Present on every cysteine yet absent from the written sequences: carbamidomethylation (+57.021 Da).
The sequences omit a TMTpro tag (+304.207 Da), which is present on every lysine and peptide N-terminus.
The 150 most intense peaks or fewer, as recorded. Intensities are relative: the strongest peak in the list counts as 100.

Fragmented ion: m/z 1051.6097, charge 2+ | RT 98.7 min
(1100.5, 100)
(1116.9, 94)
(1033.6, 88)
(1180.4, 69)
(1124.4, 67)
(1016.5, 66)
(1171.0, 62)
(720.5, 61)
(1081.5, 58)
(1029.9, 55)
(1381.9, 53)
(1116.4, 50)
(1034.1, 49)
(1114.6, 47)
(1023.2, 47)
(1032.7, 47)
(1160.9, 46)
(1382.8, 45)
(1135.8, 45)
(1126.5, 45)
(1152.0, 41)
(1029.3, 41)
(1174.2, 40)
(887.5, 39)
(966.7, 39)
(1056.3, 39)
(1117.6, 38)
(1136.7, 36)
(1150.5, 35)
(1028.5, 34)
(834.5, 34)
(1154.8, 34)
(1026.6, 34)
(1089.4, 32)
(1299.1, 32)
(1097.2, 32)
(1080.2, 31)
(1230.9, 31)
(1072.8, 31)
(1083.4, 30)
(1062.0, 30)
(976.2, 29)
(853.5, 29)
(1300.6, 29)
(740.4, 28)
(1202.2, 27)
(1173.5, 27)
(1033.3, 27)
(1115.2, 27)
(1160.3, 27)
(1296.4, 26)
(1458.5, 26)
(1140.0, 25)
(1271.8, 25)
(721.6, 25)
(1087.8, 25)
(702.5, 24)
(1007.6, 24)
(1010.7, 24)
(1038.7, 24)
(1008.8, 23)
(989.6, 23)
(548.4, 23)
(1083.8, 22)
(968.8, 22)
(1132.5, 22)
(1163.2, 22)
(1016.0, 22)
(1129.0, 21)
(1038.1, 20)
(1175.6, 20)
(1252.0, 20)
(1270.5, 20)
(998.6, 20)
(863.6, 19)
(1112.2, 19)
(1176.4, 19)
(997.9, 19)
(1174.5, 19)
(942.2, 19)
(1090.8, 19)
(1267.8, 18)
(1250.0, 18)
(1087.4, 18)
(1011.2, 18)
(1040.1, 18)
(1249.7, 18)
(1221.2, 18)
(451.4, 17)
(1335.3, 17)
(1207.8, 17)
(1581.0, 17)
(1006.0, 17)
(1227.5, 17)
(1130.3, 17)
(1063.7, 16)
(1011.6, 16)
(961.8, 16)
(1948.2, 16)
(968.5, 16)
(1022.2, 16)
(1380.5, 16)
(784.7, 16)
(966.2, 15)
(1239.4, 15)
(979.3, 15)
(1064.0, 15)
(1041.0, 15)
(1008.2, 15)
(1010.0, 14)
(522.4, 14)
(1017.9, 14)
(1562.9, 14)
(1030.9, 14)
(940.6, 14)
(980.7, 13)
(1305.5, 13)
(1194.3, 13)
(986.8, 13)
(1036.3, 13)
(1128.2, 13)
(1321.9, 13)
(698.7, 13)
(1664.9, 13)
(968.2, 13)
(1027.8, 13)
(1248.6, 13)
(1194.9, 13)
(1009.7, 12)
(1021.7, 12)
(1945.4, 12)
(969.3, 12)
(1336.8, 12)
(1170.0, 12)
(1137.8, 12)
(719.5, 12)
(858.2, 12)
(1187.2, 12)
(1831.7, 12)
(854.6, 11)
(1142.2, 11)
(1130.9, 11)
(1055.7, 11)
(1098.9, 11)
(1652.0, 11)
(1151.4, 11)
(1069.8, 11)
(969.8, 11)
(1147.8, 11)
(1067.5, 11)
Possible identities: {"SFSNIISTLNPTAK as its M+1 isotope": "weak", "SFSNIISTLN(+0.98)PTAK": "very weak"}
Either deamidation, or the instrument picked a heavier isotope.
Labelled peaks under the best match: y1 at 451.4, y2 at 522.4, y4 at 720.5, y5 at 834.5, y8 at 1135.8, b4 at 740.4, b5 at 853.5, b6 at 966.7, b8 at 1154.8, b9 at 1267.8, b10 at 1381.9, b9-H2O at 1249.7, y12 or b12-NH3 at 1562.9, y4 isotope at 721.6, b5 isotope at 854.6, y8 isotope at 1136.7, b10 isotope at 1382.8

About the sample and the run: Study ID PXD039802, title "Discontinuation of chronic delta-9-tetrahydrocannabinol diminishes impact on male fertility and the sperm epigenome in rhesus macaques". Source organism: Macaca mulatta. The sample: run type: fraction series; material: seminal fluid; mixed conditions: pre-THC, moderate THC, heavy THC and post-discontinuation samples plus pooled reference. The peptides result from digestion with trypsin. Tandem mass spectra were obtained on Orbitrap Fusion. Fragment tolerance: 0.5 m/z.